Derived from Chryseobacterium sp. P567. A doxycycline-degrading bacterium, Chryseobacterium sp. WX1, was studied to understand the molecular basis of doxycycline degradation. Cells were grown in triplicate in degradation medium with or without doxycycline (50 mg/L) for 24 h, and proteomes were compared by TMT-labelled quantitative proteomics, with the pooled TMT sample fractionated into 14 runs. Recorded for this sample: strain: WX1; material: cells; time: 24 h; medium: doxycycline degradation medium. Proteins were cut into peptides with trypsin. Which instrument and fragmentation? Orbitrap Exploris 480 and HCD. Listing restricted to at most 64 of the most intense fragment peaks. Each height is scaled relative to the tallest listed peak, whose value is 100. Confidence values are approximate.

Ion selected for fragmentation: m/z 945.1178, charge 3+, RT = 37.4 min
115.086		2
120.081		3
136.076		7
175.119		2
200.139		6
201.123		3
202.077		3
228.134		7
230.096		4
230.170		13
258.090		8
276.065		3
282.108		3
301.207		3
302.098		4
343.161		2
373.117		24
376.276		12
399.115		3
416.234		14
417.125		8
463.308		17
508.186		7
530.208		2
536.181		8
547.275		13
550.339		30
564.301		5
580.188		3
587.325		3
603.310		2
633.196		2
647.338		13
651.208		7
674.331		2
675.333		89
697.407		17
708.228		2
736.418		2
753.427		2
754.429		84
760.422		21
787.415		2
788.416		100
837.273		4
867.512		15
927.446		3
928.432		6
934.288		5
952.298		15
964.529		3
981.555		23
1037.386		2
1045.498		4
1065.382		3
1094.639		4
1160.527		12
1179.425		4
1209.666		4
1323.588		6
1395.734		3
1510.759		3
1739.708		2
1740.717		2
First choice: (+229.16)-ADMQIPC(+57.02)DYN(+0.98)GEDINIGFSSK(+229.16)
Posterior probability: 98%
Close rivals: none in contention
PTMs: a TMT 6/10/11-plex tag on the N-terminus, carbamidomethylation on C7, deamidation on N10 and a TMT 6/10/11-plex tag on K21; Elemental formula: C116[13C]8H191N27[15N]2O42S2; Calculated monoisotopic mass: 2832.3352 Da
Ions assigned: b5 at 788.416, b4 at 675.333, y5 at 754.429, y3 at 550.339, int. PC(+57.02)D at 373.117, y7 at 981.555, a5 at 760.422, y4 at 697.407, y2 at 463.308, y6 at 867.512, b2 at 416.234, intact tag at 230.170, b3 at 547.275, a4 at 647.338, y1 at 376.276, b8 at 1160.527, int. PC(+57.02) at 258.090, int. PC(+57.02)DY at 536.181, int. N(+0.98)GED at 417.125, int. PC(+57.02)DYN(+0.98) at 651.208, imm. Y at 136.076, int. IN at 228.134, int. IN-CO at 200.139, b9 at 1323.588, y9 at 1209.666, int. PC(+57.02)-CO at 230.096, int. N(+0.98)GE at 302.098, y8 at 1094.639, b7 at 1045.498, imm. F at 120.081, y12 at 1510.759, y7-NH3 at 964.529, b1 at 301.207, int. C(+57.02)D at 276.065, y11 at 1395.734, y5-H2O at 736.418, int. PC(+57.02)DYN(+0.98)G at 708.228, b13+i at 1740.717, int. DIN at 343.161, b13 at 1739.708